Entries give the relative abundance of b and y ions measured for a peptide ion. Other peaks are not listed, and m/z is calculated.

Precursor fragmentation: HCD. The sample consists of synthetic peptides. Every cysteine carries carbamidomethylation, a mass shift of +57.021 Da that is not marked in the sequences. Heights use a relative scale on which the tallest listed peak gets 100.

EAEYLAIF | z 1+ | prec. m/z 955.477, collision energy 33
201.087 47 b2+
279.170 12 y2+
330.130 100 b3+
493.193 41 b4+
606.277 38 b5+
677.314 44 b6+

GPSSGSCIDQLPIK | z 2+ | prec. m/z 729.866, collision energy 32
147.113 23 y1+
155.081 42 b2+
242.114 25 b3+
260.197 8 y2+
329.146 7 b4+
357.250 100 y3+
386.167 4 b5+
470.334 19 y4+
473.199 2 b6+
493.771 2 y8++
537.287 1 y9++
598.392 16 y5+
609.313 1 y11++
633.230 2 b7+
701.356 10 y13++
713.419 24 y6+
746.314 3 b8+
826.503 15 y7+
861.341 7 b9+
986.534 16 y8+
1073.566 17 y9+
1102.483 5 b11+
1130.587 28 y10+
1217.620 23 y11+
1304.651 24 y12+

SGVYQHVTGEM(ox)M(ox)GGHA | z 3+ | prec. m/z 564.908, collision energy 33
145.061 70 b2+
227.114 41 y2+
244.129 70 b3+
244.600 4 y5++
284.135 13 y3+
318.117 22 y6++
336.659 7 b6++
341.157 49 y4+
382.639 3 y7++
386.193 3 b7++
407.193 6 b4+
436.717 3 b8++
461.673 12 y9++
465.227 2 b9++
488.192 38 y5+
529.749 4 b10++
579.737 100 y11++
603.266 29 b11++
643.766 18 y12++
672.310 25 b6+
676.784 2 b12++
705.295 2 b13++
725.298 94 y13++
764.270 7 y7+
774.832 23 y14++
803.343 23 y15++
821.292 44 y8+
872.426 6 b8+
922.339 72 y9+
929.448 5 b9+
1021.408 27 y10+
1058.490 8 b10+
1158.467 14 y11+
1205.526 2 b11+

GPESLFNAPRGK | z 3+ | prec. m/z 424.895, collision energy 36
147.113 1 y1+
155.081 54 b2+
204.134 4 y2+
229.148 6 y4++
264.666 5 y5++
284.124 10 b3+
321.688 3 y6++
360.235 5 y3+
371.156 4 b4+
395.222 14 y7++
451.764 2 y8++
457.288 100 y4+
484.240 2 b5+
495.280 3 y9++
528.325 68 y5+
642.368 95 y6+
789.437 57 y7+
902.521 5 y8+
989.553 2 y9+

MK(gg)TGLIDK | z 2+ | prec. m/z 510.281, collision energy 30
147.113 21 y1+
262.140 38 y2+
374.186 18 b2+
375.224 12 y3+
444.761 15 y7++
475.233 8 b3+
488.308 3 y4+
532.255 1 b4+
545.329 18 y5+
645.339 11 b5+
646.377 100 y6+
758.423 9 b6+
873.450 6 b7+
888.515 24 y7+

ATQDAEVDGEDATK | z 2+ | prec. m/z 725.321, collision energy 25
147.113 7 y1+
173.092 16 b2+
248.160 9 y2+
301.151 7 b3+
319.198 10 y3+
416.178 34 b4+
434.225 15 y4+
487.215 26 b5+
563.267 4 y5+
616.257 25 b6+
620.289 40 y6+
639.278 66 y12++
689.802 17 y13++
715.326 15 b7+
735.316 99 y7+
830.353 7 b8+
834.384 100 y8+
963.427 91 y9+
1016.417 4 b10+
1034.464 58 y10+
1131.444 8 b11+
1149.491 85 y11+
1202.481 1 b12+
1277.549 16 y12+

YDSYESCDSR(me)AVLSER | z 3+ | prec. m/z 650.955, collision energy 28
175.119 4 y1+
279.098 31 b2+
366.130 9 b3+
466.270 26 y8++
504.278 3 y4+
523.783 2 y9++
603.346 2 y5+
603.798 9 y10++
647.314 52 y11++
711.836 60 y12++
793.367 29 y13++
836.883 100 y14++
894.397 41 y15++

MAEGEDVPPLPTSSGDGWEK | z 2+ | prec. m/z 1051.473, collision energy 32
147.113 2 y1+
203.085 7 b2+
276.155 2 y2+
332.127 8 b3+
389.149 3 b4+
518.192 3 b5+
519.256 8 y4+
633.218 16 b6+
685.833 24 y13++
691.305 4 y6+
732.287 6 b7+
778.337 3 y7+
865.369 5 y8+
966.416 1 y9+
1039.476 2 b10+
1063.469 42 y10+
1176.553 4 y11+
1273.606 13 y12+
1370.659 100 y13+
1469.727 3 y14+
1584.754 1 y15+

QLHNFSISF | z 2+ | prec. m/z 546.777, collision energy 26
166.086 93 y1+
253.118 100 y2+
364.180 6 b6++
366.202 2 y3+
379.209 3 b3+
420.722 3 b7++
453.234 1 y4+
464.238 12 b8++
493.252 4 b4+
640.320 9 b5+
727.352 24 b6+
840.436 44 b7+
927.468 41 b8+

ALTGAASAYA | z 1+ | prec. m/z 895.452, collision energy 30
185.128 19 b2+
253.118 53 y2+
286.176 22 b3+
343.198 23 b4+
414.235 100 b5+
485.272 64 b6+
572.304 47 b7+
643.341 38 b8+
806.404 9 b9+

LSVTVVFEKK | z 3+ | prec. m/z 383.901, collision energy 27
147.113 12 y1+
201.123 57 b2+
275.208 39 y2+
276.163 9 y4++
300.192 11 b3+
325.697 7 y5++
375.231 7 y6++
401.239 9 b4+
404.250 16 y3+
425.755 39 y7++
475.289 18 y8++
500.308 2 b5+
518.805 31 y9++
551.319 78 y4+
650.387 91 y5+
749.456 47 y6+
850.503 100 y7+

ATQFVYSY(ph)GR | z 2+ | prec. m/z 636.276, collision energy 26
173.092 5 b2+
175.119 2 y1+
232.140 3 y2+
301.151 18 b3+
363.136 3 y5++
412.671 2 y6++
448.219 19 b4+
475.170 7 y3+
547.287 10 b5+
550.234 8 y8++
562.202 28 y4+
600.758 3 y9++
710.351 2 b6+
725.265 100 y5+
824.334 48 y6+
971.402 50 y7+
1099.461 1 y8+

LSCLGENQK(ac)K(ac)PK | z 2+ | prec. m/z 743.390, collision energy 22
147.113 2 y1+
244.166 93 y2+
361.154 31 b3+
414.271 32 y3+
474.238 22 b4+
531.260 9 b5+
563.317 9 y9++
584.377 19 y4+
643.332 84 y10++
660.302 11 b6+
686.848 31 y11++
712.435 17 y5+
774.345 4 b7+
826.478 34 y6+
902.404 4 b8+
955.521 18 y7+
1012.542 100 y8+
1072.509 10 b9+
1125.626 45 y9+
1242.615 59 b10+
1285.657 3 y10+

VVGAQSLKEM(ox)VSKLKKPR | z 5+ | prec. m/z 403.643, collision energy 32
175.119 72 y1+
199.144 50 b2+
256.166 19 b3+
264.684 10 y4++
272.172 69 y2+
321.227 28 y5++
327.203 9 b4+
385.274 17 y6++
400.267 66 y3+
428.790 48 y7++
453.943 59 y11+++
478.324 24 y8++
491.638 33 y12+++
520.648 100 y13+++
528.362 95 y4+
551.842 24 y9++
563.334 22 y14+++
587.013 12 y15+++
606.021 64 y16+++
616.363 50 y10++
641.446 62 y5+
655.377 3 b7+
680.411 50 y11++
736.953 12 y12++
769.541 14 y6+
780.469 19 y13++
844.498 3 y14++
856.573 19 y7+
955.641 5 y8+